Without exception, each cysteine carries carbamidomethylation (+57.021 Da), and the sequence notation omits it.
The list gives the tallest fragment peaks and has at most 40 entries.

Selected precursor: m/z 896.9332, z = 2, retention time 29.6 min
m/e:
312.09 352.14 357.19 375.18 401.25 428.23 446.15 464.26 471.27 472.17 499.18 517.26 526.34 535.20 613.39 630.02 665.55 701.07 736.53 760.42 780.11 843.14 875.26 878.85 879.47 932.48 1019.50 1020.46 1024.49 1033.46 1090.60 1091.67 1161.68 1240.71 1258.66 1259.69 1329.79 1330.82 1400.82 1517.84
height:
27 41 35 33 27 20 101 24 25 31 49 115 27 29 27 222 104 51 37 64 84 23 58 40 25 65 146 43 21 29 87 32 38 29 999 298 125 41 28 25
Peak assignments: 526.34 is y4 | 613.39 is y5 +S | 760.42 is y6 +F | 932.48 is y8 +GD | 1019.50 is y9 +S | 1090.60 is y10 +A | 1161.68 is y11 +A | 1258.66 is y12 +P | 630.02 is y12^2 | 1329.79 is y13 +A | 665.55 is y13^2 | 1400.82 is y14 +A | 701.07 is y14^2 | 736.53 is y15^2 +A | 780.11 is y16^2 +S | 464.26 is b5 | 535.20 is b6 +A | 1033.46 is b12 | 1517.84 is b16 | 1240.71 is y12-H2O | 375.18 is b4-H2O | 446.15 is b5-H2O | 517.26 is b6-H2O | 1020.46 is y9 iso1 | 1091.67 is y10 iso1 | 1259.69 is y12 iso1 | 1330.82 is y13 iso1
Rank 1: SFSAAAPAASGDFSHITR, 99%
Mods: none
Formula: C78H117N23O26
Theoretical neutral mass: 1791.8540 Da
Precursor error: -1.2 ppm
Explained intensity: 87%
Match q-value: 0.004
Protein's organism: Trypanosoma brucei
Measured neutral mass: 1791.852 Da
Order not fixed by the main ion series: S1-F2, G11-D12, H15-I16, T17-R18

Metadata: Sample: Trypanosoma brucei brucei TREU927. Recorded for this sample: strain: TREU927; material: affinity-purified mitoribosomal small subunit assembly intermediate. The digesting enzyme was trypsin. Instrument of acquisition: LTQ Orbitrap Elite. Fragment masses are of low resolution, good to about 0.5 m/z.